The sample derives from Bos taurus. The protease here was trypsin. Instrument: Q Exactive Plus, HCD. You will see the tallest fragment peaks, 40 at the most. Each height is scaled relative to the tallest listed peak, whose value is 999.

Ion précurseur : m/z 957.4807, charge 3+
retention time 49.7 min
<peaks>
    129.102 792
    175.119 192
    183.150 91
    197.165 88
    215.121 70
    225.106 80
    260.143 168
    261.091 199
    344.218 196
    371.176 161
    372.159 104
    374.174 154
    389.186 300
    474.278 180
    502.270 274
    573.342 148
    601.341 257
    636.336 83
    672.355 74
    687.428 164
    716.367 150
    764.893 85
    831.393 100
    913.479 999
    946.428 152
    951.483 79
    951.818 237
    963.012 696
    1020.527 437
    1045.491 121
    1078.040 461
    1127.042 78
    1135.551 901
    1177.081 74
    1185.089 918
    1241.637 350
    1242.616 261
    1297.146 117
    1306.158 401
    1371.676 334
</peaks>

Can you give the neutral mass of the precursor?
2869.420 Da = 3 × (m/z − 1.00728).

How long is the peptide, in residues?
A total of 25 residues.

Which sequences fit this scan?
KMEIVDDDVPSLWAHGFQDRVASVR [very strong, 99%]

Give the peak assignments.
175.12 y1, 260.14 b2, 261.09 int. ME, 344.22 y6 2+, 371.18 b3-H2O, 372.16 b3-NH3, 374.17 int. MEI, 389.19 b3, 474.28 a4, 502.27 b4, 573.34 a5, 601.34 b5, 636.34 y11 2+, 687.43 y6, 716.37 b6, 764.89 y13 2+, 831.39 b7, 913.48 y16 2+, 946.43 b8, 951.48 precursor-H2O 3+, 951.82 precursor-H2O 3+ 13C, 963.01 y17 2+, 1020.53 y18 2+, 1045.49 b9, 1078.04 y19 2+, 1127.04 y20-NH3 2+, 1135.55 y20 2+, 1185.09 y21 2+, 1241.64 y22 2+, 1297.15 y23-H2O 2+, 1306.16 y23 2+, 1371.68 y24 2+

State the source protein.
Beta-crystallin B3 (CRYBB3, P19141), residues 128 to 152.

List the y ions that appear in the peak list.
y1, y6, y11, y13, y16, y17, y18, y19, y20, y21, y22, y23 and y24.

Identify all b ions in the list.
b2, b3, b4, b5, b6, b7, b8 and b9.